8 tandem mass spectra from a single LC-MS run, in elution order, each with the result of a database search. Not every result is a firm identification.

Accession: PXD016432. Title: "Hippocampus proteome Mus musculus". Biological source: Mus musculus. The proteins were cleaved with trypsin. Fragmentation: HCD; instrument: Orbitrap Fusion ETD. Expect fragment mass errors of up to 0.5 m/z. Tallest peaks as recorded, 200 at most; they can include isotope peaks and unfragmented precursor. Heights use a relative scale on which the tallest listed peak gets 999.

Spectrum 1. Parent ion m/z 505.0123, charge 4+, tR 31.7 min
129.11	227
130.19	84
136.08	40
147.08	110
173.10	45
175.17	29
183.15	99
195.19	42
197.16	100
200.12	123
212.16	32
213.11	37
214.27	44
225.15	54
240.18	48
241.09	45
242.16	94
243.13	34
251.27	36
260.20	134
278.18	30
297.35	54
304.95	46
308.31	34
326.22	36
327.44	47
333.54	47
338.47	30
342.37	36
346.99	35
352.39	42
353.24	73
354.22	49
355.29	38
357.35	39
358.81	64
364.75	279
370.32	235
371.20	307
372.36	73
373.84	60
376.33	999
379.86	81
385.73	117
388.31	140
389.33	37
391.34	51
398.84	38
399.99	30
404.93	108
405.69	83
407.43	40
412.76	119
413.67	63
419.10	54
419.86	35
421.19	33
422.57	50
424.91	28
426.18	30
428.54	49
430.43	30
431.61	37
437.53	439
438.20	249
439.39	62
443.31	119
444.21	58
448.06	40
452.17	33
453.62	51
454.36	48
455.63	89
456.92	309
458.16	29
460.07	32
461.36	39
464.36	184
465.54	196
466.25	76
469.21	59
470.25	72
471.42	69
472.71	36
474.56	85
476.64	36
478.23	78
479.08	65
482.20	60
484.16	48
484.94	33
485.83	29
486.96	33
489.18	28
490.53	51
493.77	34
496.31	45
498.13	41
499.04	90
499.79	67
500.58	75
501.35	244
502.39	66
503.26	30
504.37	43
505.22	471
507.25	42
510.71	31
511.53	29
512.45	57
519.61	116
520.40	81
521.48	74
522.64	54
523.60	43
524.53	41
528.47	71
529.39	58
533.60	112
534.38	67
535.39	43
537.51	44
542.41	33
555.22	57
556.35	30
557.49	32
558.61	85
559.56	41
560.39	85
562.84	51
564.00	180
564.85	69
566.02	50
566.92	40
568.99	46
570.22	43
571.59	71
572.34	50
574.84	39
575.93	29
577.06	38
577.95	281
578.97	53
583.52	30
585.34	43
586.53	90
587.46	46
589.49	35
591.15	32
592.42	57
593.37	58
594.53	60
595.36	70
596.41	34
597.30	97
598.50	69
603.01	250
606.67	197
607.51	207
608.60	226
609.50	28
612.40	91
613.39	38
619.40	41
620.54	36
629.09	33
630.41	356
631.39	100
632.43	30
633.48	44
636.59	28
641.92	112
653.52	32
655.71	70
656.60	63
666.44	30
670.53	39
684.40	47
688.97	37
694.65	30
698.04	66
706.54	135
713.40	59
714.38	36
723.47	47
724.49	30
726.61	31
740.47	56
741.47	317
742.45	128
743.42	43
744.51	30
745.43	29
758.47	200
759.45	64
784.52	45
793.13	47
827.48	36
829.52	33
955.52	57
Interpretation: unknown

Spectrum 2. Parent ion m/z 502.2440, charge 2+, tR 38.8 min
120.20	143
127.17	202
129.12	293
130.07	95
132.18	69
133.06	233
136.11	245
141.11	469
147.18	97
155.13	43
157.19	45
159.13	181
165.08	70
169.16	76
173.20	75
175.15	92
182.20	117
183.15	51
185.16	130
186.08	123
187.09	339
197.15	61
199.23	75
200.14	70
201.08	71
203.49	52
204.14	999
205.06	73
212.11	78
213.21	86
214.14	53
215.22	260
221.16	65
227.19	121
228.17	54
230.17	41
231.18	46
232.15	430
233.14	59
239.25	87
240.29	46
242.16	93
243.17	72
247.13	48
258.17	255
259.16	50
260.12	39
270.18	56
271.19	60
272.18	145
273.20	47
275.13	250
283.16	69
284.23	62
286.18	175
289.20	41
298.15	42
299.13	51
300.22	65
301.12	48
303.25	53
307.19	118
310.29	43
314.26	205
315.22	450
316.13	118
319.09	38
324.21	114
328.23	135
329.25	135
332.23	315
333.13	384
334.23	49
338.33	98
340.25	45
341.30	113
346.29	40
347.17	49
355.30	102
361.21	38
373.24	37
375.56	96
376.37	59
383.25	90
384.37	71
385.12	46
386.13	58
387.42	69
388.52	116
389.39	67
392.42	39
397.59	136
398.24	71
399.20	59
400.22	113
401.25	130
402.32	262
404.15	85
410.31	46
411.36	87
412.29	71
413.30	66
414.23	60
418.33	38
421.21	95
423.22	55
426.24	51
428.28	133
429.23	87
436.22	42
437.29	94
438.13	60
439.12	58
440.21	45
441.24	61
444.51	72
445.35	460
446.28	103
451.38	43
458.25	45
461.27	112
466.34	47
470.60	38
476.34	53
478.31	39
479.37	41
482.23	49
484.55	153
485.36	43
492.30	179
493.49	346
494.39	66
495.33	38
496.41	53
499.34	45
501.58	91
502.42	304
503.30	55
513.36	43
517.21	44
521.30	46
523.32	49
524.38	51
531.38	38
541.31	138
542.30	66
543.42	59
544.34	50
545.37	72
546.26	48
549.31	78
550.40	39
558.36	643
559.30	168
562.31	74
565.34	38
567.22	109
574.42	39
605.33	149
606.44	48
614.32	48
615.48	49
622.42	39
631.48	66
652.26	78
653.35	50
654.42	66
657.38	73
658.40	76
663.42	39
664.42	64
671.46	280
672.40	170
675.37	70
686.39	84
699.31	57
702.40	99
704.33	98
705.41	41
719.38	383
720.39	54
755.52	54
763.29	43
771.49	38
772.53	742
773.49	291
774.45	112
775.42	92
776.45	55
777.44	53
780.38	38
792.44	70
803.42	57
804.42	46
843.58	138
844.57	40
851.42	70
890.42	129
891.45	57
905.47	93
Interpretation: none found

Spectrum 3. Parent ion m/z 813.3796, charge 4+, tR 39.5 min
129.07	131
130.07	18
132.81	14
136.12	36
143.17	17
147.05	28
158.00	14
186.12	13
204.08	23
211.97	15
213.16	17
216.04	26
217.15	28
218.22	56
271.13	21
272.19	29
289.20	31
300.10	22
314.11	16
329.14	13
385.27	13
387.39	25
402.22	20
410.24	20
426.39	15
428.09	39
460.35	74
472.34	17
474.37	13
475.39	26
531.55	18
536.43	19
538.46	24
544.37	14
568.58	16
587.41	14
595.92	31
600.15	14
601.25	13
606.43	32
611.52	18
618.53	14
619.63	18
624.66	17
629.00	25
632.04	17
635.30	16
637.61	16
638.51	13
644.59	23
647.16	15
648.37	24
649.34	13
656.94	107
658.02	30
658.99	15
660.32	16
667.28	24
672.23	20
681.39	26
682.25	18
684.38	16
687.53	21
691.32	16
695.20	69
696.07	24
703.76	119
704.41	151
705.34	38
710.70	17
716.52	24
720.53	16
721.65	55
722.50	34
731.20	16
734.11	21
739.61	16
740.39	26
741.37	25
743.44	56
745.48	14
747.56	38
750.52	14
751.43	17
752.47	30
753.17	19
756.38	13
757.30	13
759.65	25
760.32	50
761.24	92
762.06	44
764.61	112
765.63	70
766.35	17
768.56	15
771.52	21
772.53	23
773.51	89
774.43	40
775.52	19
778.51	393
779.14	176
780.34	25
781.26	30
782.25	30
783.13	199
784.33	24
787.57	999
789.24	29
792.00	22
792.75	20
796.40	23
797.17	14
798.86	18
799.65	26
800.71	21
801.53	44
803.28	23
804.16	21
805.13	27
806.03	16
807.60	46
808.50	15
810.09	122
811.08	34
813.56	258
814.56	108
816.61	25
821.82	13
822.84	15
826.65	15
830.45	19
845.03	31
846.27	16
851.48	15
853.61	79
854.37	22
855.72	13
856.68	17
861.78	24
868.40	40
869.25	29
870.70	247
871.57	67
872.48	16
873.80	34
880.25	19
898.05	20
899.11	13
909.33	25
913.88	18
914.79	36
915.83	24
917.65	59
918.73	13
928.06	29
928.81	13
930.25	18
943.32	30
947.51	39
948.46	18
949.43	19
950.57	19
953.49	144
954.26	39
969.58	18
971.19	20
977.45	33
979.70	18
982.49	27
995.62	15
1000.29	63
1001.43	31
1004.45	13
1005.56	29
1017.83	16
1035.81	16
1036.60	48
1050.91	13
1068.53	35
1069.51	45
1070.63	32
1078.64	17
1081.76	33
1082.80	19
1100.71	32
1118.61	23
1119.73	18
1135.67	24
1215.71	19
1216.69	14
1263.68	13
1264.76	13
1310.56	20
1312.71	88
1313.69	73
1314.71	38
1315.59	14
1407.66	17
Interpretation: C(cam)KLEEM(cam)GFKDTDPDSKPFSLQETYEAK
Confidence: 35%
Lower-ranked matches: C(cam)KLEEMGFKD(cam)TDPDSKPFSLQETYEAK [20%]; C(cam)KLEEMGFK(cam)DTDPDSKPFSLQETYEAK [5%]
The peaks do not settle the modification site.
Peaks accounted for, taking the likeliest candidate: 129.07 -> y1-H2O, 136.12 -> Imm-Y, 147.05 -> y1, 218.22 -> y2, 271.13 -> b2-H2O, 289.20 -> b2, 656.94 -> y11^2, 740.39 -> y6, 764.61 -> y13^2, 783.13 -> y20^3, 868.40 -> y7, 870.70 -> y15^2, 1068.53 -> y9, 1312.71 -> y11, 1313.69 -> y11 isotope

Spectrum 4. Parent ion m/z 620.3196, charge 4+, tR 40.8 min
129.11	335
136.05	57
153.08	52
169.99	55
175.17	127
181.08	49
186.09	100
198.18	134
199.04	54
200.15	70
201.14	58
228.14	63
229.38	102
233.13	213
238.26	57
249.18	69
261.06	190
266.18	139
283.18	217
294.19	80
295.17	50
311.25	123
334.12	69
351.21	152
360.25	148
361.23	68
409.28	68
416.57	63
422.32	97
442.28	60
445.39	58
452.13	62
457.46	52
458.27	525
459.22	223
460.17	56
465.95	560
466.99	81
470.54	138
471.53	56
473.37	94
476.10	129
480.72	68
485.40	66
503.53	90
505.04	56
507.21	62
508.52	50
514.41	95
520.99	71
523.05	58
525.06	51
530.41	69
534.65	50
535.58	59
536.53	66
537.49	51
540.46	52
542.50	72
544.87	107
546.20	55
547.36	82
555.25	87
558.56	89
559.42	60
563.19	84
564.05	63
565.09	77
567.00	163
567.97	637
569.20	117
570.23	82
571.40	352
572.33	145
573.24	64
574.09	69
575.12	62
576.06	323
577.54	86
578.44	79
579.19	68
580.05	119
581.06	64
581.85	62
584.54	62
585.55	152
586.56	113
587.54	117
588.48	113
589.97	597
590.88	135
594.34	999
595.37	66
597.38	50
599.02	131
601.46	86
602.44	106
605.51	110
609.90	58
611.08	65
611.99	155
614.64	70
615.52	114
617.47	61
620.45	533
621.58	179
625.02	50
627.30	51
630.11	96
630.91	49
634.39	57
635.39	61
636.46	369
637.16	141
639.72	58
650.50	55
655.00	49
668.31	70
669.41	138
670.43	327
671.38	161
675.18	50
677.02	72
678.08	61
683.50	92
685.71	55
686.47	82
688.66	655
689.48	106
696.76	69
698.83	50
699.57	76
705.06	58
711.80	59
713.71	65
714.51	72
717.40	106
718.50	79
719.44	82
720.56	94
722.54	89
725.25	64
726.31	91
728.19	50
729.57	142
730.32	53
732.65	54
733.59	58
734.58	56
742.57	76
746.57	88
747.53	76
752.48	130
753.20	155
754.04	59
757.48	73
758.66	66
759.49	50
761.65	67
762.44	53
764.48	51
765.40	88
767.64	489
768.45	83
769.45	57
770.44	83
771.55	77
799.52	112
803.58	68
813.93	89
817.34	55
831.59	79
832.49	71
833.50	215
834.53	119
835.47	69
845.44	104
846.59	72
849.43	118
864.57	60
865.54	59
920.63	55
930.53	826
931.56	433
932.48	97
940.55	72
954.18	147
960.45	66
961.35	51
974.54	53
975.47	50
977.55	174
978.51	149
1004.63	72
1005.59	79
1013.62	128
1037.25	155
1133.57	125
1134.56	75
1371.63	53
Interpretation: unknown

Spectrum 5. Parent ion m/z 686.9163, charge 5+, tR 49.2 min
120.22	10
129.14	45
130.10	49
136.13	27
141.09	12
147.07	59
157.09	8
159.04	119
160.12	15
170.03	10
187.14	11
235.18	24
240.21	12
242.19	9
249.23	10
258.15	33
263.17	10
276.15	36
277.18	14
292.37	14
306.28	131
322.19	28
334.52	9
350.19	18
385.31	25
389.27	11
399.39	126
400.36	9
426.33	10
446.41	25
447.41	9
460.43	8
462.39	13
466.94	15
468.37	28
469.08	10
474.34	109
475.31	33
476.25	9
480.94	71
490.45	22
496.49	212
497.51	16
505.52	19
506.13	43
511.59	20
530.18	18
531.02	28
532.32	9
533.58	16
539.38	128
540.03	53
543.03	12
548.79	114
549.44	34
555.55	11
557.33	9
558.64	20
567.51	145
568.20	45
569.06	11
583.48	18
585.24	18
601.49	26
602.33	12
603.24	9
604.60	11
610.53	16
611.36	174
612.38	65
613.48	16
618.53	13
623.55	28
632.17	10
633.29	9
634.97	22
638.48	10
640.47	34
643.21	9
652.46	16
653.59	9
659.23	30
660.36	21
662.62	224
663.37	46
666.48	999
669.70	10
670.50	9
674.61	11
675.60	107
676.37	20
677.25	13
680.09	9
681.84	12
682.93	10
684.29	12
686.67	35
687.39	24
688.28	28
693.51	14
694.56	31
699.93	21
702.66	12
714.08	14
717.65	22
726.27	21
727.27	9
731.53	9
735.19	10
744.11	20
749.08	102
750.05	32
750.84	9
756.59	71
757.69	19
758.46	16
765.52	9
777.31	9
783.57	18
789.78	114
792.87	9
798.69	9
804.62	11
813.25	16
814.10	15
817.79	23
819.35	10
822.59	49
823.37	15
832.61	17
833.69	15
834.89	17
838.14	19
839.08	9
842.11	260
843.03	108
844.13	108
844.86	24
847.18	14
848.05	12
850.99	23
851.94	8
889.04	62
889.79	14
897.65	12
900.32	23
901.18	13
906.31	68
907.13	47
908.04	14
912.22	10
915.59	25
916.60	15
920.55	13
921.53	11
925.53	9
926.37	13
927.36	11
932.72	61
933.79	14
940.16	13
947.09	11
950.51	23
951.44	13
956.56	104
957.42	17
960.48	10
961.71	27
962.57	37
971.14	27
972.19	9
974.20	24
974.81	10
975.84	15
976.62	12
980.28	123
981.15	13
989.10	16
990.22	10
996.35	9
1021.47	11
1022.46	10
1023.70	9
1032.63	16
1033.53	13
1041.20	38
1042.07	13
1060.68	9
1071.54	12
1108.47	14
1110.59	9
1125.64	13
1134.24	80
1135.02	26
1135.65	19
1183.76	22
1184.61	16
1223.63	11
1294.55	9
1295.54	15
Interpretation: not identified

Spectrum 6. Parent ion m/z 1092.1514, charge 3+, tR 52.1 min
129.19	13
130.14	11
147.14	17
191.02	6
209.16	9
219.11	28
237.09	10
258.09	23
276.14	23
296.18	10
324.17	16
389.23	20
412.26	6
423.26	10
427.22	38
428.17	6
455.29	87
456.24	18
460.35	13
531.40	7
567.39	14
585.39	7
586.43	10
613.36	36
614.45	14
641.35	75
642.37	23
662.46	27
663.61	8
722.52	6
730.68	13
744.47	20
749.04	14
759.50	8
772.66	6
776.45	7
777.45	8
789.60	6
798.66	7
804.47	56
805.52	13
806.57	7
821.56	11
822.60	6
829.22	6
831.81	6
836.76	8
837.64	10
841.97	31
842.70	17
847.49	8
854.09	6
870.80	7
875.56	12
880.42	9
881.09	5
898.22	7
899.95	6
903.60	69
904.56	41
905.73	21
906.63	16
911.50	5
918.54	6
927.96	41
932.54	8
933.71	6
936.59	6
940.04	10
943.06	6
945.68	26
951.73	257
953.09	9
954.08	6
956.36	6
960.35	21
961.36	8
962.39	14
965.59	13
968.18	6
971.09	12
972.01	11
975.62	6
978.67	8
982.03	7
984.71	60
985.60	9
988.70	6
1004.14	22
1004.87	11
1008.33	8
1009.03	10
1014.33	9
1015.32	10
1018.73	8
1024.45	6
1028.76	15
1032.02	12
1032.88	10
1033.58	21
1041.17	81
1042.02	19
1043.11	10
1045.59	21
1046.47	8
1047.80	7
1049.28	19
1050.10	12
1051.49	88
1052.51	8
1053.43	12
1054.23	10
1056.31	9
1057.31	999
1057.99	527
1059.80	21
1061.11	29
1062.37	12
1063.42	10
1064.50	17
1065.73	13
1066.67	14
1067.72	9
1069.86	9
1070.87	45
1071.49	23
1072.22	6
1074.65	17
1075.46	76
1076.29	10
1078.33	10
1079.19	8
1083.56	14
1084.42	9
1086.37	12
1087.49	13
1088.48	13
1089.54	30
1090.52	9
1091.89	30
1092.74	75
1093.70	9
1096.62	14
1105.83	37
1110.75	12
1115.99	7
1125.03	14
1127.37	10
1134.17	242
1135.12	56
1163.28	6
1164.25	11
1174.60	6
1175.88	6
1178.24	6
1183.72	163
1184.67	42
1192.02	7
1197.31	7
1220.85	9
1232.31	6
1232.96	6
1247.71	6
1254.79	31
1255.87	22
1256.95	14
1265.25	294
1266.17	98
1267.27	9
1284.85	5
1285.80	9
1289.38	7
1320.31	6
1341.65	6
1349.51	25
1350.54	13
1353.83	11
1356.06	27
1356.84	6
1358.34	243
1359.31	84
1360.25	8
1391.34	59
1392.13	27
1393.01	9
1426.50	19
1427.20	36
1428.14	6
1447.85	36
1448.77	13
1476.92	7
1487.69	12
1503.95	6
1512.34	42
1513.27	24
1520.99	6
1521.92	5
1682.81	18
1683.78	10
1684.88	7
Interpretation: unidentified

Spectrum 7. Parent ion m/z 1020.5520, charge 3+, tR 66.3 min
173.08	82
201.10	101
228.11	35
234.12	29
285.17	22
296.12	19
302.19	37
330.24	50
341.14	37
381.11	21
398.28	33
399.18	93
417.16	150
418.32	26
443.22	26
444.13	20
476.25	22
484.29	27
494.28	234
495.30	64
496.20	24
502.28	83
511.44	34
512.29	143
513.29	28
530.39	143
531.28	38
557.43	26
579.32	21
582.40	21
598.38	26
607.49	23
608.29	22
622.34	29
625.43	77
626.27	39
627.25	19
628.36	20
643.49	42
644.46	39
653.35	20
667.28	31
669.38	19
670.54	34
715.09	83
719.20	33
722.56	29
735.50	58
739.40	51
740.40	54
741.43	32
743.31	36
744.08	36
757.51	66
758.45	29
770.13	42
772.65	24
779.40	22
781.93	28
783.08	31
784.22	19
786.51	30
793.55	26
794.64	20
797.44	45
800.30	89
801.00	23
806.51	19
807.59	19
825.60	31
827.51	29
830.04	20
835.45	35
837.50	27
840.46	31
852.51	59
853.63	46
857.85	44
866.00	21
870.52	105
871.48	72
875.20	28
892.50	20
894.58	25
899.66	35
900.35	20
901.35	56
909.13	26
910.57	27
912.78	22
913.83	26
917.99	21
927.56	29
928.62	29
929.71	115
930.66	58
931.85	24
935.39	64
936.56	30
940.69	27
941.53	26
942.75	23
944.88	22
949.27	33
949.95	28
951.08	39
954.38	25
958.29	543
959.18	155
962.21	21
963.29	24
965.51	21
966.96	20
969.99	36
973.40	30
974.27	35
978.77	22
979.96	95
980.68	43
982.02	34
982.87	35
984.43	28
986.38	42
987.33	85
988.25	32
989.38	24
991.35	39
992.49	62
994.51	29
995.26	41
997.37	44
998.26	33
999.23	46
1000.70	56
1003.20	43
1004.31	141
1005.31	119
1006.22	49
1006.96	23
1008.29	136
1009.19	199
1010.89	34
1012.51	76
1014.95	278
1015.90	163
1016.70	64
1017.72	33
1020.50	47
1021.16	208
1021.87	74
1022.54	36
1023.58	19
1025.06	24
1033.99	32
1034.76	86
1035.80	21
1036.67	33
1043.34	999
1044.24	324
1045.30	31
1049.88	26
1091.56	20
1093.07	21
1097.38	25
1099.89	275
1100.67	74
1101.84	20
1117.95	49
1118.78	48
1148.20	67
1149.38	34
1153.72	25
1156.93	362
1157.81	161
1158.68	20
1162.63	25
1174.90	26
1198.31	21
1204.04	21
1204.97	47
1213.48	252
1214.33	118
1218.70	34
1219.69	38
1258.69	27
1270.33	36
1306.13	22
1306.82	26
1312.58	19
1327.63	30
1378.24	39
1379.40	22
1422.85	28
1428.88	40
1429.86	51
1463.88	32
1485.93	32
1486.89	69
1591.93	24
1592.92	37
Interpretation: SITDIINIGIGGSDLGPLM(cam)VTEALKPYSK
Confidence: 70%
Peaks accounted for: 173.08 -> a2, 201.10 -> b2, 234.12 -> y2, 302.19 -> b3, 399.18 -> b4-H2O, 417.16 -> b4, 418.32 -> b4 isotope, 494.28 -> y4, 495.30 -> y4 isotope, 502.28 -> a5, 512.29 -> b5-H2O, 513.29 -> b5-H2O isotope, 530.39 -> b5, 531.28 -> b5 isotope, 622.34 -> y5, 757.51 -> b7, 758.45 -> b7 isotope, 806.51 -> y7, 870.52 -> b8, 871.48 -> b8 isotope, 927.56 -> b9, 1014.95 -> precursor-H2O^3, 1036.67 -> y9

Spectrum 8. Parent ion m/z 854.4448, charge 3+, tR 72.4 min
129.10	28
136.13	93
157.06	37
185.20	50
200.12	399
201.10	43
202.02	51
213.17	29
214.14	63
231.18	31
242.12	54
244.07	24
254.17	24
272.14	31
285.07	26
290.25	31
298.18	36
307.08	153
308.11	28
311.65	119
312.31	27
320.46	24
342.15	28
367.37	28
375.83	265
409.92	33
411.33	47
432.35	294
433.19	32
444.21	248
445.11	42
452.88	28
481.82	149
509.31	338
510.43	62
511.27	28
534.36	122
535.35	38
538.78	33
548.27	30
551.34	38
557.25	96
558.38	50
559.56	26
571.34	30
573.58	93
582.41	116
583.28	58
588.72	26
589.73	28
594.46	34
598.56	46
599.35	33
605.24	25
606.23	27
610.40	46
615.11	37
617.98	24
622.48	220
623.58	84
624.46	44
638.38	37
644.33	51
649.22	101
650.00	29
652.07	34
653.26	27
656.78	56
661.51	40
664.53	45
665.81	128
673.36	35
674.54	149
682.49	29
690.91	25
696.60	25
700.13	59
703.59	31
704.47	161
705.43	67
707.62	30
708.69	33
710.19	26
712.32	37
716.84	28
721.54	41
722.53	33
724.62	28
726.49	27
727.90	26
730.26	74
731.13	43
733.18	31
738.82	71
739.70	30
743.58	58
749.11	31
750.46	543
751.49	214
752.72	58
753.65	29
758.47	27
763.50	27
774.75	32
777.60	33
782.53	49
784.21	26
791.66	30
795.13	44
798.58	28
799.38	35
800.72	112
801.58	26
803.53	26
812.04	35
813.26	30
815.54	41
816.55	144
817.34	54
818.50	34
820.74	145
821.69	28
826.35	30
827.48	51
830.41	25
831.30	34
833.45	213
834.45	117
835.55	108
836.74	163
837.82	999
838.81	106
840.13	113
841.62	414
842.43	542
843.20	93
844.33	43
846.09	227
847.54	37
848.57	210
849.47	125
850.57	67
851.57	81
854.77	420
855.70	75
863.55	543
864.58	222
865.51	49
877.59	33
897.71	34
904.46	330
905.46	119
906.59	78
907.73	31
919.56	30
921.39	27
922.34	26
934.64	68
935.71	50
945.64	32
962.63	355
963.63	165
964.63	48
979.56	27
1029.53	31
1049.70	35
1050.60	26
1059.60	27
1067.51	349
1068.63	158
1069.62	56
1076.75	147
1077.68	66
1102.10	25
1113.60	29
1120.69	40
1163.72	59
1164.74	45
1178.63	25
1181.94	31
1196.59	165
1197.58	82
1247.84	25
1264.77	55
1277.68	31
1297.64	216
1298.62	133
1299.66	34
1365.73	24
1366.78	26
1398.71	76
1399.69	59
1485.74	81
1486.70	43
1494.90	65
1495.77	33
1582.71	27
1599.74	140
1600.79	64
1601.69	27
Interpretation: (carb)-RPLVLQLVNSTTEYAEFLHC(cam)K
Confidence: 70%
Peaks accounted for: 136.13 -> Imm-Y, 200.12 -> b1, 307.08 -> y2, 311.65 -> b5^2, 375.83 -> b6^2, 432.35 -> b7^2, 444.21 -> y3, 445.11 -> y3 isotope, 481.82 -> b8^2, 509.31 -> b4, 510.43 -> b4 isotope, 534.36 -> y8^2 or y13^3, 557.25 -> y4, 573.58 -> b10-H2O^2, 582.41 -> b10^2, 622.48 -> b5, 623.58 -> b5 isotope, 649.22 -> y10^2, 674.54 -> b12-H2O^2, 704.47 -> y5, 705.43 -> y5 isotope, 750.46 -> b6, 751.49 -> b6 isotope, 800.72 -> y13^2, 833.45 -> y6, 834.45 -> y6 isotope, 848.57 -> precursor-H2O^3, 863.55 -> b7, 864.58 -> b7 isotope, 904.46 -> y7, 905.46 -> y7 isotope, 962.63 -> b8, 963.63 -> b8 isotope, 1067.51 -> y8, 1068.63 -> y8 isotope, 1076.75 -> y18^2 or b9, 1163.72 -> b10, 1164.74 -> b10 isotope, 1196.59 -> y9, 1197.58 -> y9 isotope, 1264.77 -> b11, 1297.64 -> y10, 1298.62 -> y10 isotope, 1365.73 -> b12, 1366.78 -> b12 isotope, 1398.71 -> y11, 1399.69 -> y11 isotope, 1485.74 -> y12, 1486.70 -> y12 isotope, 1494.90 -> b13, 1495.77 -> b13 isotope, 1599.74 -> y13, 1600.79 -> y13 isotope